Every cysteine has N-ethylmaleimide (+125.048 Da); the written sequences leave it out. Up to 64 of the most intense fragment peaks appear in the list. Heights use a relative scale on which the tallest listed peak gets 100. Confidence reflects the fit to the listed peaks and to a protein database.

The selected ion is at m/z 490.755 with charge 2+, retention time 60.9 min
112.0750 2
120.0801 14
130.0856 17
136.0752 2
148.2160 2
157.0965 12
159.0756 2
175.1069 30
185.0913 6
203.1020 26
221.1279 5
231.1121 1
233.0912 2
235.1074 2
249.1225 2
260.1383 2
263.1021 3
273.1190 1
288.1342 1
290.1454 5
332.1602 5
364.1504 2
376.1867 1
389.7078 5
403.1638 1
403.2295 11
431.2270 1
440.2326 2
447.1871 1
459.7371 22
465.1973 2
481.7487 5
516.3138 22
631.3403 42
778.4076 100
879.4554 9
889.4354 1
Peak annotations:
| m/z | ion |
|---|---|
| 290.1454 | y2+ |
| 403.2295 | y3+ |
| 516.3138 | y4+ |
| 631.3403 | y5+ |
| 778.4076 | y6+ |
| 389.7078 | y6++ |
| 879.4554 | y7+ |
| 440.2326 | y7++ |
| 203.1020 | b2+ |
| 465.1973 | b4+ |
| 273.1190 | y2-NH3+ |
| 431.2270 | y7-H2O++ |
| 185.0913 | b2-H2O+ |
| 332.1602 | b3-H2O+ |
| 447.1871 | b4-H2O+ |
| 175.1069 | a2+ |
| 481.7487 | prec-H2O++ |
| 221.1279 | internal TF-CO |
| 231.1121 | internal TF-H2O |
| 235.1074 | internal FD-CO |
| 249.1225 | internal TF |
| 263.1021 | internal FD |
| 364.1504 | internal TFD |
| 376.1867 | internal FDL |
| 120.0801 | imm F |
Peptide: TTFDLLDR, probability 99%
Explained intensity: 82%
Cleavages seen: 6 of 7
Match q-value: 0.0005
Observed mass: 979.495 Da
Residues whose order the peaks leave open: D7-R8

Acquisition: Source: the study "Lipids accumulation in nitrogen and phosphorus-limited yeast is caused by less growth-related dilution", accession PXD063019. The study's record names Yarrowia lipolytica and Rhodotorula toruloides. Conditions of this sample: strain: IFO0880; material: cells; method: label-free data-dependent acquisition, Orbitrap Fusion Lumos. Protein cleavage by trypsin. Fragmentation | HCD.